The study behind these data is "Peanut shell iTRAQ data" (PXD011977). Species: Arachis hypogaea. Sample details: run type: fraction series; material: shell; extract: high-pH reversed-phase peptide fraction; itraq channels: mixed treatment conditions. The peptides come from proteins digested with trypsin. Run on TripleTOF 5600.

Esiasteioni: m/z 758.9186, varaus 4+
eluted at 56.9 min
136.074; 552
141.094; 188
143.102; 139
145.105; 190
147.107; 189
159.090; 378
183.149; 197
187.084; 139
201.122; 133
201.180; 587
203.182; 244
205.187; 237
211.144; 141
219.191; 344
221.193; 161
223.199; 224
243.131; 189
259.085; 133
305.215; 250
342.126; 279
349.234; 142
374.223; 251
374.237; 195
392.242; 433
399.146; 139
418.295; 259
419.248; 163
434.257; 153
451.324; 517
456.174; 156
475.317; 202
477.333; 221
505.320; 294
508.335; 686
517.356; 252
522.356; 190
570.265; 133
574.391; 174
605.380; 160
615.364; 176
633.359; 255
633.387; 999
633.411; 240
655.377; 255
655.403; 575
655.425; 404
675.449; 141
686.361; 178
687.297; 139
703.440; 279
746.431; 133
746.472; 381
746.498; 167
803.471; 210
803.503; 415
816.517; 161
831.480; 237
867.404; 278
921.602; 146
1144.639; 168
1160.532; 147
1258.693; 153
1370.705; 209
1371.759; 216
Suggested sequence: (itraq8)-SIQIGPEDNLYIEGFALNVFGK(itraq8) 90%
Chemical formula: C126[13C]14H218N32[15N]2O40
Monoisotopic mass: 3031.6480 Da
Precursor mass error: -0.9 ppm
Matched intensity: 36%
Bond coverage: 9 of 21
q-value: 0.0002
Stretches of unproven order: P6-L10, Y11-V19
Assignments: b3 (633.39) | y2 (508.34) | y3 (655.40) | Y immonium (136.07) | y1 (451.32) | b1 (392.24) | b5 (803.50) | b4 (746.47) | b2 (505.32) | intact tag (305.22) | y12^2 (831.48) | a2 (477.33) | b10 (1371.76) | int. PEDN (456.17)